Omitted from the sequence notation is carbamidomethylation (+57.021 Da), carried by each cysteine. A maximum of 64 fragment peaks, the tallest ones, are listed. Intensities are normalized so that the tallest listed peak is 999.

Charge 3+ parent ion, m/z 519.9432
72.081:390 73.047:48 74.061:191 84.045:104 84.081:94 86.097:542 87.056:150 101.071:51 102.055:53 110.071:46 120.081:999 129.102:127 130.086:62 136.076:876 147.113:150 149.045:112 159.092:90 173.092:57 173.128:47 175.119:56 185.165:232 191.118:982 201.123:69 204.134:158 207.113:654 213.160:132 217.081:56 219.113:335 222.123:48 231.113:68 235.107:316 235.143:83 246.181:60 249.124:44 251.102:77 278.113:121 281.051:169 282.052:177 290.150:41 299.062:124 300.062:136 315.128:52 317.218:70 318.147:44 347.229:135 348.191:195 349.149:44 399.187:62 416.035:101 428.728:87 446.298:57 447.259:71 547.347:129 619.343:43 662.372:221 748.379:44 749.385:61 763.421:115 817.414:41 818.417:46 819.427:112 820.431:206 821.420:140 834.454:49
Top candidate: AYLVYNATDTVTVK (secure)
Molecular formula: C71H112N16O23
Calculated monoisotopic mass: 1556.8086 Da
Precursor error: -0.5 ppm
Bonds covered: 11 of 13
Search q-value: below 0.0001
Observed mass: 1556.808 Da
Labelled peaks:
* 72.081 = Imm-V
* 74.061 = y1²⁺
* 84.081 = Imm-K-NH3
* 86.097 = Imm-L/I
* 87.056 = Imm-N
* 129.102 = y1-H2O
* 130.086 = y1-NH3
* 136.076 = Imm-Y
* 147.113 = y1
* 173.092 = internal AT
* 173.128 = internal TV-CO
* 185.165 = internal LV-CO
* 201.123 = internal TV
* 207.113 = a2
* 213.160 = internal LV
* 217.081 = internal TD
* 235.107 = b2
* 246.181 = y2
* 278.113 = internal YN
* 347.229 = y3
* 348.191 = b3
* 349.149 = internal YNA
* 446.298 = y4
* 447.259 = b4
* 547.347 = y5
* 662.372 = y6
* 763.421 = y7
* 834.454 = y8

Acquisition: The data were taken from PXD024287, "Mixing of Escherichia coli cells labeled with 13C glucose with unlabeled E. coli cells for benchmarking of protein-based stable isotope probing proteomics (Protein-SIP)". The sample comes from Escherichia coli. Sample details: strain: K-12; material: cell pellet; medium: M9 minimal medium with glucose. Digested with trypsin. Acquisition: HCD on Q Exactive Plus.